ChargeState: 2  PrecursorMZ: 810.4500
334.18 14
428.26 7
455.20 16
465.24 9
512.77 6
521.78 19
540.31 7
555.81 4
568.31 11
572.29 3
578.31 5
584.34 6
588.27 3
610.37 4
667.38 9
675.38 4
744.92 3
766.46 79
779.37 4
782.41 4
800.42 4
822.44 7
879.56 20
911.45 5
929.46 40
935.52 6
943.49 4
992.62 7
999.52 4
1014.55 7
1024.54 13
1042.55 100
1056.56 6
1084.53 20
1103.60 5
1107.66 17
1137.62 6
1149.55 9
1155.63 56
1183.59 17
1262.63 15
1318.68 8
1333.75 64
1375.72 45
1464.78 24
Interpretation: VGGKLEDTELIYGIL - very high, 99%
Modified residues: none | Molecular formula: C74H122N16O24 | Mass error: +2.3 ppm | Cleavages seen: 7 of 14 | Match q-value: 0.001
Matched peaks: b10 at 1042.55, b11 at 1155.63, b13 at 1375.72, b9 at 929.46, b10^2+ at 521.78, internal IYG at 334.18, b10-H2O at 1024.54, b9^2+ at 465.24, b12 at 1318.68, a10 at 1014.55, b11-H2O at 1137.62, b10-H2O^2+ at 512.77, b6 at 584.34, b9-H2O at 911.45, b11^2+ at 578.31, b8-H2O at 782.41, b8 at 800.42

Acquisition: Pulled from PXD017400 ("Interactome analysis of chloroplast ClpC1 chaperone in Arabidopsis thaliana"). The sample was prepared from Arabidopsis thaliana. The sample: material: rosette leaf, StrepTactin affinity eluate. Enzymatic digestion was performed using trypsin. Source instrument: Q Exactive.